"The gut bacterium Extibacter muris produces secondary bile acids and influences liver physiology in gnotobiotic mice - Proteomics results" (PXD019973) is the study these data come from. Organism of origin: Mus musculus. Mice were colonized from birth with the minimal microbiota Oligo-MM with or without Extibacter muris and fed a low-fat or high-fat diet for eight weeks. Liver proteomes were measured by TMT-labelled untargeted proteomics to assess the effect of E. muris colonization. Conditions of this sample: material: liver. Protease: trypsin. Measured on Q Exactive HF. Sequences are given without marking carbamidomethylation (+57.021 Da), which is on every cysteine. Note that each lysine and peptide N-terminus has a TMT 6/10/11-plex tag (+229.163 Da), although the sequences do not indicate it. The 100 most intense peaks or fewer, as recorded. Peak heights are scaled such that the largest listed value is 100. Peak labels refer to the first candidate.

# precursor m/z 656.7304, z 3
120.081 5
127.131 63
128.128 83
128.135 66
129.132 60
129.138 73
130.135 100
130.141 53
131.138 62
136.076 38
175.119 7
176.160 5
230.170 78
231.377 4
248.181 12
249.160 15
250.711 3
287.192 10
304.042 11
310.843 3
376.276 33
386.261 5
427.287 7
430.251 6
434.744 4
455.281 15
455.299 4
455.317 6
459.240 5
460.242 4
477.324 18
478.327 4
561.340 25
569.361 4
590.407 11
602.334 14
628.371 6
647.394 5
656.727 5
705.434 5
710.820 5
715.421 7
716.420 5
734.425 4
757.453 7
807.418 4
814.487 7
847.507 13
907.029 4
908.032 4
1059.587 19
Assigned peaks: y1 +K (376.28), y4 +AAE (647.39), y5 +S (734.43), y6 +L (847.51), y8 +PD (1059.59), y10(2+) +PK (757.45), b1 +G (287.19), b3 +PA (455.28), b5(2+) +PK (455.30), b7(2+) +PD (561.34), a3 (427.29), prec(3+) (656.73), whole tag (230.17), tag reporter (127.13), tag reporter (128.13), tag reporter (128.14), tag reporter (129.13), tag reporter (129.14), tag reporter (130.14), tag reporter (130.14), tag reporter (131.14)
Putative peptide: GPAPKPDLSAAEK
Confidence: secure, 99%
Chemical formula: C80[13C]12H153N18[15N]3O25 | Matched intensity: 77% | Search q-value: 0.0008 | Precursor neutral mass: 1967.169 Da | Residues the ladder does not order: P2-A3, P4-K5, P6-D7, A10-E12